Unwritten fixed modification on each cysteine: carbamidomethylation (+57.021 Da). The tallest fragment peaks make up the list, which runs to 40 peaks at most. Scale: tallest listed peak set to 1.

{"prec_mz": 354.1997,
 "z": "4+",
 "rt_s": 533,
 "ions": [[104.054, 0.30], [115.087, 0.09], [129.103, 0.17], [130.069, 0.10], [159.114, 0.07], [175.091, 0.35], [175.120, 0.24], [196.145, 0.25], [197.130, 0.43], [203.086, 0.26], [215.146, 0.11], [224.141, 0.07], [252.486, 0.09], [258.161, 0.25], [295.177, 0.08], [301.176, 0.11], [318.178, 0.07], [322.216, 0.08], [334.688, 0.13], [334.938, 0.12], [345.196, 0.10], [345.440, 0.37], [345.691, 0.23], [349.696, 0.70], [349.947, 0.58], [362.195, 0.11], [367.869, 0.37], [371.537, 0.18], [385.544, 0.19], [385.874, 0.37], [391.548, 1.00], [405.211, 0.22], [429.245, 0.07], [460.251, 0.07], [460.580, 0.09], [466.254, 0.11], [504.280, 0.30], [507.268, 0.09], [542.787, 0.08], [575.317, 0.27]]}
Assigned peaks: y1+ 175.120, y4+++ 215.146, b2-H2O+ 224.141, y5+++ 258.161, b3-H2O+ 295.177, y6+++ 301.176, y4++ 322.216, parent-H2O++++ 349.696, parent-H2O++++ 13C 349.947, y8+++ 367.869, y9+++ 391.548, y10+++ 429.245, y7-NH3++ 507.268, y8-NH3++ 542.787
Top hit: QLAAEEERRRR
Estimated probability: 0.98
Modifications: none
Molecular formula: C56H100N24O19
Calculated mass: 1412.7597 Da
Bonds covered: 7 of 10
Source protein: Plectin (PLEC, Q15149)
Location: 2111-2121
Taxon: Homo sapiens
Observed mass: 1412.770 Da

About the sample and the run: This one is from Homo sapiens. Sample details: method: Q Exactive, LC-MS/MS. The sample was digested using trypsin. Peptide fragmentation: HCD.